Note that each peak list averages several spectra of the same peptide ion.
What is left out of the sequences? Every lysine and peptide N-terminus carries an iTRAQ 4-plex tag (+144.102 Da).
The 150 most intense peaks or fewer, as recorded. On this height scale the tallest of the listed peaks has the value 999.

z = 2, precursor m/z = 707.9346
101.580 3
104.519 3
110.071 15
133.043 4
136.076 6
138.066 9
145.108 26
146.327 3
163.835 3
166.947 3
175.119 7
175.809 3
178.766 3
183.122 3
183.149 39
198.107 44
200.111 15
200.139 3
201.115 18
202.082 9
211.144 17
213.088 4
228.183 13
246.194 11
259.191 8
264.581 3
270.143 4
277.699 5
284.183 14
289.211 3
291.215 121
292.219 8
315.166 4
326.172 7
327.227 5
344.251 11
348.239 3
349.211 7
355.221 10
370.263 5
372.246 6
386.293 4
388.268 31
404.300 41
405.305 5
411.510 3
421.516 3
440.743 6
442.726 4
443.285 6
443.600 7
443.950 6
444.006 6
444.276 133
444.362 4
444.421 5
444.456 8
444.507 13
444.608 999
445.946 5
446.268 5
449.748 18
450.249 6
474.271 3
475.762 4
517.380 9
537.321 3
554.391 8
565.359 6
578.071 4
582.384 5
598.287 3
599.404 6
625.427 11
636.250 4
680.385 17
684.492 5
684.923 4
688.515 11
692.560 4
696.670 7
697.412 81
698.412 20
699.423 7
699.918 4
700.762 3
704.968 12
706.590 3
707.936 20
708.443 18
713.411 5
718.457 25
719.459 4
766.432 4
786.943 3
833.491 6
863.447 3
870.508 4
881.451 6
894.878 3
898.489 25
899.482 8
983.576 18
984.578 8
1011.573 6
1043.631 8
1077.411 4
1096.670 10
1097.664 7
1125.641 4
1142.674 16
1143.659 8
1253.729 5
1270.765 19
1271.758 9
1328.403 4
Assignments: 291.215 y1 +K | 404.300 y2 +L | 517.380 y3 +L | 718.457 y5 +SN | 833.491 y6 +D | 1043.631 y8 +PI | 372.246 b2 +RA | 582.384 b4 +PI | 697.412 b5 +D | 349.211 b5^2 | 898.489 b7 +SN | 449.748 b7^2 | 1011.573 b8 +L | 386.293 y2-H2O | 355.221 b2-NH3 | 565.359 b4-NH3 | 680.385 b5-NH3 | 766.432 b6-H2O | 440.743 b7-H2O^2 | 344.251 a2 | 554.391 a4 | 983.576 a8 | 707.936 precursor^2 | 145.108 whole tag | 292.219 y1 M+1 | 405.305 y2 M+1 | 450.249 b7^2 M+1 | 698.412 b5 M+1 | 699.423 b5 M+2 | 708.443 precursor^2 M+1 | 719.459 y5 M+1 | 899.482 b7 M+1 | 984.578 a8 M+1
Potential peptides:
1. RAPIDSNLLK, probability 0.90
PTMs: only the fixed ones | Monoisotopic mass: 1413.8547 Da | From protein: Triose phosphate/phosphate translocator TPT, chloroplastic (TPT, Q9ZSR7) | Residues: 162-171 | Protein's organism: Arabidopsis thaliana | Order not shown by the fragments: R1-A2, P3-I4, S6-N7

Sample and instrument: Species: Arabidopsis thaliana. Fragmentation by HCD.